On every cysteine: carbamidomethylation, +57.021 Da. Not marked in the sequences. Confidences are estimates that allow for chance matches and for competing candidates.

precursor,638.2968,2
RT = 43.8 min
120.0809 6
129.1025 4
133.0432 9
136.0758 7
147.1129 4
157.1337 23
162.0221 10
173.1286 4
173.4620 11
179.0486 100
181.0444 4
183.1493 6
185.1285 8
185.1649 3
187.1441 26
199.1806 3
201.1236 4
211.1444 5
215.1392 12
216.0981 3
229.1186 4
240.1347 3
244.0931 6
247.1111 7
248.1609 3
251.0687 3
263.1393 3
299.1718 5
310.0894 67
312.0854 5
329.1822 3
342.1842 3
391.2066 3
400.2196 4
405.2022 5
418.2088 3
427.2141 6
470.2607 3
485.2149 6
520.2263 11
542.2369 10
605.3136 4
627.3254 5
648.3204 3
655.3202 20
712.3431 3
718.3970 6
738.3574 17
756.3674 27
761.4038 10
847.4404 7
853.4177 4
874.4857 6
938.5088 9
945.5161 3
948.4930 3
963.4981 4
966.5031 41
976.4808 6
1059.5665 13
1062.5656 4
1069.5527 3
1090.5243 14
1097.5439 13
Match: AFEHGITPIMC
Confidence: medium, 75%
Competing matches: AFEHGLTPIMC, very low, 25%
Leucine and isoleucine cannot be told apart here.
Peak annotations for the first candidate: 120.0809 [imm F], 133.0432 [imm C(cam)], 179.0486 [y1], 183.1493 [int. PI-CO], 187.1441 [int. IT-CO], 211.1444 [int. PI], 215.1392 [int. IT], 310.0894 [y2], 342.1842 [int. PIM], 418.2088 [b8-H2O(2+)], 427.2141 [b8(2+)], 485.2149 [b4], 520.2263 [y4], 542.2369 [b5], 627.3254 [a6], 655.3202 [b6], 738.3574 [b7-H2O], 756.3674 [b7], 853.4177 [b8], 938.5088 [a9], 948.4930 [b9-H2O], 966.5031 [b9], 1069.5527 [a10], 1097.5439 [b10]

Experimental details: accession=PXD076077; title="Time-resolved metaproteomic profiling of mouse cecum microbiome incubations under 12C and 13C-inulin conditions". Proteolysis was carried out with trypsin. Instrument and fragmentation method: Orbitrap Fusion, HCD.